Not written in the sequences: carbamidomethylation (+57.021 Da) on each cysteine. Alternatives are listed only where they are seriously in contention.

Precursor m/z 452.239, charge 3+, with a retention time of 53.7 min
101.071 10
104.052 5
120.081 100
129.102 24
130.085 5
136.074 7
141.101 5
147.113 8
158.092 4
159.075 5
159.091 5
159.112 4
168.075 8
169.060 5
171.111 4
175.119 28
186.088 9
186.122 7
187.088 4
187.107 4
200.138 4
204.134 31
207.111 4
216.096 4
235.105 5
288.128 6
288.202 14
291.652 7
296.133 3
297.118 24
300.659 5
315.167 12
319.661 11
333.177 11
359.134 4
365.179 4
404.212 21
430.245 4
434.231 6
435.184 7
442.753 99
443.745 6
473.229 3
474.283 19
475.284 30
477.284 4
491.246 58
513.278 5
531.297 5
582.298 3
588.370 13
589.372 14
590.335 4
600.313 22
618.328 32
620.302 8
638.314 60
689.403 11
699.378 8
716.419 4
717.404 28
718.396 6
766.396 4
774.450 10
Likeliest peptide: KIGMTSVFSAEGK [99%]
Calculated monoisotopic mass: 1353.6962 Da
Neutral mass: 1353.695 Da
Residues whose order the peaks leave open: K1-M4
Labelled peaks:
101.071 10 ?
104.052 5 M immonium
120.081 100 F immonium
129.102 24 y1-H2O+
130.085 5 y1-NH3+
136.074 7 ?
141.101 5 b3-H2O++
147.113 8 y1+
158.092 4 ?
159.075 5 int. SA
159.091 5 ?
159.112 4 ?
168.075 8 ?
169.060 5 ?
171.111 4 int. IG
175.119 28 ?
186.088 9 ?
186.122 7 y2-H2O+
187.088 4 ?
187.107 4 y2-NH3+
200.138 4 ?
204.134 31 y2+
207.111 4 ?
216.096 4 ?
235.105 5 ?
288.128 6 ?
288.202 14 ?
291.652 7 ?
296.133 3 ?
297.118 24 ?
300.659 5 b6-H2O++
315.167 12 y3-H2O+
319.661 11 y6++
333.177 11 y3+
359.134 4 ?
365.179 4 ?
404.212 21 y4+
430.245 4 b4+
434.231 6 ?
435.184 7 int. FSAE
442.753 99 ?
443.745 6 ?
473.229 3 ?
474.283 19 ?
475.284 30 ?
477.284 4 ?
491.246 58 y5+
513.278 5 ?
531.297 5 b5+
582.298 3 ?
588.370 13 ?
589.372 14 ?
590.335 4 a6+
600.313 22 b6-H2O+
618.328 32 b6+
620.302 8 y6-H2O+
638.314 60 y6+
689.403 11 ?
699.378 8 ?
716.419 4 ?
717.404 28 ?
718.396 6 ?
766.396 4 ?
774.450 10 ?

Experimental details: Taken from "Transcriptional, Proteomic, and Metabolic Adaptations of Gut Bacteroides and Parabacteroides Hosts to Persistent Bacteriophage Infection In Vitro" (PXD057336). The peptides come from proteins digested with trypsin. Precursors were fragmented using HCD; instrument: Orbitrap Exploris 480.